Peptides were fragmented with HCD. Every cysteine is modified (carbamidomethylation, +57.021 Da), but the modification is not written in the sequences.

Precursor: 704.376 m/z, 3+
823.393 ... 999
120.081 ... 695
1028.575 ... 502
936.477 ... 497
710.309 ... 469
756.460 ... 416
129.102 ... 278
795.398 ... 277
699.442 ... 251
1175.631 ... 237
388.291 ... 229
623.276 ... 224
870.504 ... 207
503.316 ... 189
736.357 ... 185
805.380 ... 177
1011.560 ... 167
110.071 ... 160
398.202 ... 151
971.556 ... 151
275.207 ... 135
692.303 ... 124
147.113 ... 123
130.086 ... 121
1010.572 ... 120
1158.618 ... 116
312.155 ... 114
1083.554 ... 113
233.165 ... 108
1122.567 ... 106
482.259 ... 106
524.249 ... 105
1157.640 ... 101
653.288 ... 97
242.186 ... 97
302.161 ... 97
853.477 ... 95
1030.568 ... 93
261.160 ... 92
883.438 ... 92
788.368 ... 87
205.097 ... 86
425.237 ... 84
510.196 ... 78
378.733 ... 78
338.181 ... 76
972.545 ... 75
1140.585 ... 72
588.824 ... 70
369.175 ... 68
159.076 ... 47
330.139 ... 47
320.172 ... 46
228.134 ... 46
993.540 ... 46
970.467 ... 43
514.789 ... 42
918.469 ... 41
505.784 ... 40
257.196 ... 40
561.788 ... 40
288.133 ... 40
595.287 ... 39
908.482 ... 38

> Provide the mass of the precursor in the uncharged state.
Neutral mass = 3 × (m/z − 1.00728) = 2110.106 Da.

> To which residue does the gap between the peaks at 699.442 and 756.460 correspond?
For a gap of 57.018, the match is glycine (G), with residue mass 57.021.

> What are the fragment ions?
- 147.113: y1
- 275.207: y2
- 388.291: y3
- 503.316: y4
- 699.442: y6
- 756.460: y7
- 378.733: y7 2+
- 870.504: y8
- 971.556: y9
- 1028.575: y10
- 514.789: y10 2+
- 1175.631: y11
- 338.181: b3
- 524.249: b5
- 653.288: b6
- 710.309: b7
- 823.393: b8
- 936.477: b9
- 1083.554: b10
- 129.102: y1-H2O
- 130.086: y1-NH3
- 257.196: y2-H2O
- 853.477: y8-NH3
- 1010.572: y10-H2O
- 505.784: y10-H2O 2+
- 1157.640: y11-H2O
- 1158.618: y11-NH3
- 320.172: b3-H2O
- 692.303: b7-H2O
- 805.380: b8-H2O
- 918.469: b9-H2O
- 1122.567: b11-H2O
- 561.788: b11-H2O 2+
- 795.398: a8
- 908.482: a9
- 159.076: internal GT
- 205.097: internal FG
- 233.165: internal IF-CO
- 242.186: internal LK
- 261.160: internal IF
- 312.155: internal PVD
- 330.139: internal GTNG
- 369.175: internal GPVD
- 425.237: internal PVDL
- 110.071: immonium H
- 120.081: immonium F

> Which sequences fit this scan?
LSHGEEGIIFGTNGPVDLKK (very strong)

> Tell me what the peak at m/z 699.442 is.
Peak m/z 699.442 -> y6: the last 6 residues (PVDLKK), charge 1+.